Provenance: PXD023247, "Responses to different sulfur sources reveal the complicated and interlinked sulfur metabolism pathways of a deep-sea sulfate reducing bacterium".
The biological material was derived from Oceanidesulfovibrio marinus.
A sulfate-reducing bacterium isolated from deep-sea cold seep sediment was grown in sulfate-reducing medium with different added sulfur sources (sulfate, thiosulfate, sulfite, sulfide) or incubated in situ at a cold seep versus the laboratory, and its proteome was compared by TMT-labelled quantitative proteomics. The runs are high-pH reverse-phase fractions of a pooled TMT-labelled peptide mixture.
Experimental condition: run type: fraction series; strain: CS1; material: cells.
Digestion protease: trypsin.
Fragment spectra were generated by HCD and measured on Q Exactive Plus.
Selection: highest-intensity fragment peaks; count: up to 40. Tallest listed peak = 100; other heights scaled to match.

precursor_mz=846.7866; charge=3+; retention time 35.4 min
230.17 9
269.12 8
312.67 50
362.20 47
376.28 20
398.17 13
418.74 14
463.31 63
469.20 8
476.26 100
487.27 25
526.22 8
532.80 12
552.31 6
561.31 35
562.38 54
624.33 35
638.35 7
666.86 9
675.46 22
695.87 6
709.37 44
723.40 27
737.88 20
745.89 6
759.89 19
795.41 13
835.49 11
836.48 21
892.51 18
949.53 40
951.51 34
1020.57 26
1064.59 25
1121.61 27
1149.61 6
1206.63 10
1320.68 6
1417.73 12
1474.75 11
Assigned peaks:
376.28,y1 +K(tmt)
463.31,y2 +S
562.38,y3 +V
675.46,y4 +I
835.49,y5 +C(cam)
892.51,y6 +G
949.53,y7 +G
1020.57,y8 +A
1149.61,y9 +E
1206.63,y10 +G
1320.68,y12 +GG
1417.73,y13 +P
709.37,y13^2+
1474.75,y14 +G
737.88,y14^2+
487.27,b3 +(tmt)-AAD
624.33,b4 +H
312.67,b4^2+
723.40,b5 +V
362.20,b5^2+
836.48,b6 +I
418.74,b6^2+
951.51,b7 +D
476.26,b7^2+
1064.59,b8 +L
532.80,b8^2+
1121.61,b9 +G
561.31,b9^2+
638.35,b11^2+ +PG
666.86,b12^2+ +G
759.89,b14^2+ +GE
795.41,b15^2+ +A
552.31,b9-H2O^2+
269.12,int(GPGG)
398.17,int(PGGGE)
469.20,int(PGGGEA)
230.17,tag ion
Likeliest peptide: (tmt)-AADHVIDLGPGGGEAGGC(cam)IVSK(tmt) - 0.99
Mods: a TMT 6/10/11-plex tag on the N-terminus, carbamidomethylation on C18 and a TMT 6/10/11-plex tag on K22 | Calculated monoisotopic mass: 2537.3314 Da | Mass error: +2.6 ppm | Intensity explained: 98% | Bonds covered: 19 of 21 | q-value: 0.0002 | Observed mass: 2537.338 Da | Order not shown by the fragments: A1-D3